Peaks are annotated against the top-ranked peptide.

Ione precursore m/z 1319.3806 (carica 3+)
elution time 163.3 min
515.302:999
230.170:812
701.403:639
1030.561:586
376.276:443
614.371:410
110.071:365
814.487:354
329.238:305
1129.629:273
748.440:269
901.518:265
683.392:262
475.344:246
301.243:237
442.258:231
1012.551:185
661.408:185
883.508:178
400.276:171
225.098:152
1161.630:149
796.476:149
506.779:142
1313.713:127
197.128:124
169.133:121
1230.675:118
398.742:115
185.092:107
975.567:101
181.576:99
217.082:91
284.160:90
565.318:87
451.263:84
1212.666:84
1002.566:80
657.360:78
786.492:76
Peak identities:
376.276: y1
475.344: y2
661.408: y4
748.440: y5
975.567: y7
1161.630: y9
329.238: b1
400.276: b2
515.302: b3
614.371: b4
701.403: b5
814.487: b6
901.518: b7
1030.561: b8
1129.629: b9
1230.675: b10
683.392: b5-18
796.476: b6-18
883.508: b7-18
1012.551: b8-18
1212.666: b10-18
301.243: a1
786.492: a6
1002.566: a8
1313.713: p-17^3
169.133: int PV-28
185.092: int SP
197.128: int PV
217.082: int SE
225.098: int HS
284.160: int SPV
110.071: immonium H
230.170: tag ion
Top candidate: [TMT6plex]-VADVSISEVTTLLGNVHSPVVEGYVGENISGEVK[TMT6plex], 90%
Precursor error: +0.1 ppm
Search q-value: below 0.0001

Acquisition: This sample is of Mus musculus origin. Sample details: strain: C57BL/6J background; material: hippocampus; time: postnatal day 20; extract: total proteome (phospho-enrichment flow-through), high-pH reversed-phase fraction; tmt mix: 5 control and 5 Ndr1/2 double knockout hippocampi; fraction: high-pH fraction 4. Protein cleavage by trypsin. Instrument: Orbitrap Eclipse; fragmentation: HCD.